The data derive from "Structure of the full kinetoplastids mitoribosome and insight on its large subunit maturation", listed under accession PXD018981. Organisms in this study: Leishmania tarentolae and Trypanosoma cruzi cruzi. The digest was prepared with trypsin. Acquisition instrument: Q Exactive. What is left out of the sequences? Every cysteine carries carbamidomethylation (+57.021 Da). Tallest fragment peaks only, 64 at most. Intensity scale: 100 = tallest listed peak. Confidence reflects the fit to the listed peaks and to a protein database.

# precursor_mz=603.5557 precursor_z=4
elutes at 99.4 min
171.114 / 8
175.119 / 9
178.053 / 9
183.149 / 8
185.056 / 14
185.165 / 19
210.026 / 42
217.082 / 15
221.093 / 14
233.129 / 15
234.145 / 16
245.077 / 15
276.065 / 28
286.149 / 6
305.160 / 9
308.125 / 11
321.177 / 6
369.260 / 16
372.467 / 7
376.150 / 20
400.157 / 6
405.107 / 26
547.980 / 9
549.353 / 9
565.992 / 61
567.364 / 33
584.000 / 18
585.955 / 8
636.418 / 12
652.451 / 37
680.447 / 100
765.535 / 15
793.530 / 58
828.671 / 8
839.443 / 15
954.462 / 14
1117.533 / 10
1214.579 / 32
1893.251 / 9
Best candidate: LVRPTLLCDEPYDFNRTSSK (very high)
Theoretical neutral mass: 2410.1951 Da | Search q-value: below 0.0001
What each peak is:
171.114 / 8 (?)
175.119 / 9 (?)
178.053 / 9 (?)
183.149 / 8 (?)
185.056 / 14 (?)
185.165 / 19 (a2)
210.026 / 42 (?)
217.082 / 15 (DE-CO internal)
221.093 / 14 (?)
233.129 / 15 (?)
234.145 / 16 (y2)
245.077 / 15 (DE internal)
276.065 / 28 (CD internal)
286.149 / 6 (?)
305.160 / 9 (?)
308.125 / 11 (?)
321.177 / 6 (y3)
369.260 / 16 (b3)
372.467 / 7 (?)
376.150 / 20 (PYD internal)
400.157 / 6 (?)
405.107 / 26 (CDE internal)
547.980 / 9 (?)
549.353 / 9 (b5-H2O)
565.992 / 61 (?)
567.364 / 33 (b5)
584.000 / 18 (?)
585.955 / 8 (?)
636.418 / 12 (?)
652.451 / 37 (a6)
680.447 / 100 (b6)
765.535 / 15 (a7)
793.530 / 58 (b7)
828.671 / 8 (?)
839.443 / 15 (y7)
954.462 / 14 (y8)
1117.533 / 10 (y9)
1214.579 / 32 (y10)
1893.251 / 9 (?)